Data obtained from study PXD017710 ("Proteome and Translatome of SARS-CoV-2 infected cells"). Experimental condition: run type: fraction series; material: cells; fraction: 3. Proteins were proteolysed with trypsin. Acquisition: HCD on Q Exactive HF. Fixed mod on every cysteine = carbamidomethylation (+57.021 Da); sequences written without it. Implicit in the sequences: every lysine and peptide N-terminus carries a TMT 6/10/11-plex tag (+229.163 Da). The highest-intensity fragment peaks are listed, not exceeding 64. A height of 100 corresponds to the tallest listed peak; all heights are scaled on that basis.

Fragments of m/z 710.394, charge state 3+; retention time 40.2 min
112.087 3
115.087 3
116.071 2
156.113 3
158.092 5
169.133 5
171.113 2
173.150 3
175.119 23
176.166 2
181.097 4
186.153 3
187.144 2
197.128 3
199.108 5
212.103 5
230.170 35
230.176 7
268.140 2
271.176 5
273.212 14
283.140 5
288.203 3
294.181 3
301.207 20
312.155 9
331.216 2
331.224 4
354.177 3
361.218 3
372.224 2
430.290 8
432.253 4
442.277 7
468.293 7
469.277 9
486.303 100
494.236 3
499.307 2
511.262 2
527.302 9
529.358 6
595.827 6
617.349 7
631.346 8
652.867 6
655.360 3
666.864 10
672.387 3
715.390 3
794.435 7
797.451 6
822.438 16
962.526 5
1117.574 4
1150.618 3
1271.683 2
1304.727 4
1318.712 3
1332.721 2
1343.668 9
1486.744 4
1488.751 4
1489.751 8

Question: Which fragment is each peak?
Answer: 486.303 -> y4; 230.170 -> intact tag; 175.119 -> y1; 301.207 -> b1; 822.438 -> b14²⁺; 273.212 -> a1; 666.864 -> b11²⁺; 527.302 -> b3; 469.277 -> y4-NH3; 312.155 -> PVD internal; 631.346 -> b10²⁺; 468.293 -> y4-H2O; 794.435 -> b5-NH3; 595.827 -> b9²⁺; 797.451 -> y7; 158.092 -> y1-NH3; 283.140 -> APN internal; 962.526 -> b7-NH3; 271.176 -> y2-NH3; 212.103 -> PN internal; 199.108 -> PT internal; 169.133 -> PV-CO internal; 181.097 -> PT-H2O internal; 1304.727 -> a11; 354.177 -> APNA internal; 112.087 -> imm. R-NH3; 288.203 -> y2; 1318.712 -> y13; 1150.618 -> y11; 655.360 -> b4; 715.390 -> b12²⁺; 197.128 -> PV internal; 171.113 -> PT-CO internal; 499.307 -> a3; 372.224 -> y3-NH3; 1332.721 -> b11; 511.262 -> PEQR internal

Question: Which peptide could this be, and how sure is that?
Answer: APEQRPAPNAAPVDPTLR
Estimated confidence: 0.99
Lower-ranked matches: none

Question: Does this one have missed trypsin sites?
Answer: No missed sites.